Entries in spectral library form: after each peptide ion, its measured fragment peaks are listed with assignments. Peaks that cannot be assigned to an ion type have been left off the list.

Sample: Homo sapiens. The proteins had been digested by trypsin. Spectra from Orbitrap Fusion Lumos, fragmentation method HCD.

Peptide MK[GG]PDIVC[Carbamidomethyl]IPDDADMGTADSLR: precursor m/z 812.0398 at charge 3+
213.087,660 = int PD
326.170,640 = int PDI
328.115,1010 = int PDD
374.186,914 = b2
375.234,935 = y3
514.179,1122 = int PDDAD
561.297,710 = y5
585.270,584 = int PDIVC[Carbamidomethyl]
662.348,643 = y6
673.791,701 = y13-NH3(2+)
682.295,3284 = y13(2+)
699.352,1505 = b5
719.369,2554 = y7
738.839,657 = y14(2+)
798.421,1516 = b6
850.408,1780 = y8
958.451,2081 = b7
965.440,1874 = y9
1036.473,1002 = y10
1071.530,2712 = b8
1151.505,1592 = y11
1266.518,1343 = y12
1345.573,623 = y13-H2O
1363.578,10000 = y13
Estimated confidence: 99%